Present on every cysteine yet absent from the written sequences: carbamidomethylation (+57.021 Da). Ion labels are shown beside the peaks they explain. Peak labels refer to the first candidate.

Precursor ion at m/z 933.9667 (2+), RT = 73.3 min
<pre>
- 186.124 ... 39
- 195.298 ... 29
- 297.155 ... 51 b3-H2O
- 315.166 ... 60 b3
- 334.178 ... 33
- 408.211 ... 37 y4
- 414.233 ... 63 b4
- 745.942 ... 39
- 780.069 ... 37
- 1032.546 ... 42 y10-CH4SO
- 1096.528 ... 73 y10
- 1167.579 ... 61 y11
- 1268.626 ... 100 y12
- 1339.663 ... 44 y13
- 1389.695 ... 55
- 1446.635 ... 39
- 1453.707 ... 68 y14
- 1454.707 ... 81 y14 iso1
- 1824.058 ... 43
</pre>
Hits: {"VTNVNATASM[+15.9949]LNNISSSK": 0.90}
PTMs: oxidation on M10
Theoretical neutral mass: 1865.9153 Da
Precursor error: +1.9 ppm
Matched intensity: 69%
Bond coverage: 7 of 17
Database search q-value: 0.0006
From protein: SAGA complex/transcription factor TFIID complex subunit TAF12 (TAF12, Q03761)
Location: 334-351
Order not fixed by the main ion series: V1-N3, S9-I14, S15-K18

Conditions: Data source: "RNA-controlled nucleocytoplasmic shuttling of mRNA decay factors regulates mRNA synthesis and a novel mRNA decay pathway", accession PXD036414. The biological source of the sample is Saccharomyces cerevisiae. The sample: treatment: anti-FLAG pull-down (bait Xrn1-FLAG); extract: SDS-PAGE in-gel tryptic digest. Cleavage enzyme: trypsin. Fragmentation by HCD; spectra measured on Q Exactive.